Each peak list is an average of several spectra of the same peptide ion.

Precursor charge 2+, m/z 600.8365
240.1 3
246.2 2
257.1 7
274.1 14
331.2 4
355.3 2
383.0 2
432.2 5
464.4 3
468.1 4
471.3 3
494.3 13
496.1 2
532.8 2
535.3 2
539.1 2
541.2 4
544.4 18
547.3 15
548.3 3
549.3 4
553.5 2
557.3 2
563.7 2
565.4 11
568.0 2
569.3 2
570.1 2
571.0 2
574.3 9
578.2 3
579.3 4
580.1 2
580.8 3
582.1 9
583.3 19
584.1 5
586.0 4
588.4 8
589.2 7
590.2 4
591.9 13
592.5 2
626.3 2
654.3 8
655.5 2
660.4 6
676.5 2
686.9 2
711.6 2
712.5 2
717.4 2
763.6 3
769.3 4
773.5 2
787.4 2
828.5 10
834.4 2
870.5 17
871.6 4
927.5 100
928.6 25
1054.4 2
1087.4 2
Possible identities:
1) LC[+57.0215]GPLIDTLAK 0.99
Mods: carbamidomethylation on C2; Chemical formula: C53H93N13O16S; Theoretical neutral mass: 1199.6584 Da; Bond coverage: 7 of 10; Source protein: Saccharopine dehydrogenase [NADP(+), L-glutamate-forming] (lys9, O59711); Position in protein: 427-437; Protein's organism: Schizosaccharomyces pombe; Order not shown by the fragments: P4-L5, T8-A10
Fragment ions: 257.1 [b2-NH3] | 274.1 [b2] | 432.2 [y4] | 464.4 [y9++] | 541.2 [b5] | 544.4 [y10++] | 547.3 [y5] | 548.3 [y5 isotope] | 591.9 [parent-H2O++] | 654.3 [b6] | 660.4 [y6] | 769.3 [b7] | 870.5 [y8] | 871.6 [y8 isotope] | 927.5 [y9] | 928.6 [y9 isotope] | 1054.4 [b10]

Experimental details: The sample material stems from Schizosaccharomyces pombe. MS2 fragmentation method: CID. Fragment masses are of low resolution, good to about 0.5 m/z.